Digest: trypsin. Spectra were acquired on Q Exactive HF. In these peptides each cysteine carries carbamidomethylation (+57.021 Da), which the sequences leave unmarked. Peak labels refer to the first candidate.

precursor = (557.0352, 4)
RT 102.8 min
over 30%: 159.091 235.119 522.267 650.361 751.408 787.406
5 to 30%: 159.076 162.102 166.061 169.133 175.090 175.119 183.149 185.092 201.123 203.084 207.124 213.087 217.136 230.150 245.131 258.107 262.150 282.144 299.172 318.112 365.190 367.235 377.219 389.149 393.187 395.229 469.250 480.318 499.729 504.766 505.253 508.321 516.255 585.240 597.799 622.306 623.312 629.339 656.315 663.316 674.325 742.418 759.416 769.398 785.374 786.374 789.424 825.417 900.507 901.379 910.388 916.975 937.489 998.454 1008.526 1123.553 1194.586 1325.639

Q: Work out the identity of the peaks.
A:
175.119  y1+ +R
262.150  y2+ +S
522.267  y4+ +PY
650.361  y5+ +K
751.408  y6+ +T
937.489  y7+ +W
469.250  y7++
1008.526  y8+ +A
504.766  y8++
1123.553  y9+ +D
1194.586  y10+ +A
597.799  y10++
1325.639  y11+ +M
663.316  y11++
916.975  y16++
159.076  b2+ +SA
393.187  b4+ +PH
674.325  b7+ +PPS
787.406  b8+ +L
656.315  b7-H2O+
769.398  b8-H2O+
365.190  a4+
759.416  a8+
175.090  int(MA-CO)
185.092  int(PS)
201.123  int(SL)
203.084  int(MA)
207.124  int(PH-CO)
217.136  int(LM-CO)
230.150  int(TK)
235.119  int(PH)
245.131  int(LM)
258.107  int(ADA)
282.144  int(PPS)
318.112  int(MAD)
389.149  int(MADA)
395.229  int(PPSL)
516.255  int(PHPPS)
629.339  int(PHPPSL)
159.091  immonium W

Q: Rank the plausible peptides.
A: SAPHPPSLLMADAWTKPYSR - 99%

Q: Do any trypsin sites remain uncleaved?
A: None.